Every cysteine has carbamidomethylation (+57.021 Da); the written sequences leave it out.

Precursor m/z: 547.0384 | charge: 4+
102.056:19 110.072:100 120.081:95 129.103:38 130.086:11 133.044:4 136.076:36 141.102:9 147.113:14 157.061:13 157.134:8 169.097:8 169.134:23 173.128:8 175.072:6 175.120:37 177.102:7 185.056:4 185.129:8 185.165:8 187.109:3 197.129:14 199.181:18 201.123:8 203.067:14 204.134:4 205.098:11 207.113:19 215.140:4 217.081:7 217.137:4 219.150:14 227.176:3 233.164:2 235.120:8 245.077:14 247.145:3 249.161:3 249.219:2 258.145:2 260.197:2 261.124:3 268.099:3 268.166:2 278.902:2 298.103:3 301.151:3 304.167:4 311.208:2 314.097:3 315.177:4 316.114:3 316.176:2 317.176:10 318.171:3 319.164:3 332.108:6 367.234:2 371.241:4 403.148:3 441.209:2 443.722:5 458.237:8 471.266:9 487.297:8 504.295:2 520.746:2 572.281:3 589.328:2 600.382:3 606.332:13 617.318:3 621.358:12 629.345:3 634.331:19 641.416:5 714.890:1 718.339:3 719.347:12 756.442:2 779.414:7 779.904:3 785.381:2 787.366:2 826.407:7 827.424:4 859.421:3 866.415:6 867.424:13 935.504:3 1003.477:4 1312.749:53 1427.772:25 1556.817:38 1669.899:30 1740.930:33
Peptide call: ISDEALEDWTIRDAAKPVR (prob. 0.99)
Elemental formula: C95H153N27O32; Calculated mass: 2184.1175 Da; Error: +3.2 ppm; Protein: YARHG domain-containing protein (HMPREF9195_00975, A0AA87NMF1); Protein positions: 264-282; Stretches of unproven order: I1-S2, W9-R12, A14-K16, P17-V18
Peak annotations:
mz,ion
102.056,immonium E
173.128,a2
175.120,y1
201.123,b2
298.103,internal DEA-H2O
314.097,internal SDE-H2O
316.114,internal DEA
332.108,internal SDE
371.241,y3
403.148,internal SDEA
641.416,y6
756.442,y7
935.504,y16++
1312.749,y11
1427.772,y12
1556.817,y13
1669.899,y14
1740.930,y15
Likely also present: HPVIGMHFFNPADR, charge 3, m/z 546.61; its peaks: b2 235.120, y4 458.237, b5 504.295, y5 572.281, y6 719.347, y7 866.415, y8 1003.477

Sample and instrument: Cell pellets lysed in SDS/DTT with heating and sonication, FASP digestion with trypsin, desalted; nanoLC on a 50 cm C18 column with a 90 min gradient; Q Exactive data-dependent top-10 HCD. The sample: material: cell pellet. The proteins had been digested by trypsin. Acquisition was done on Q Exactive.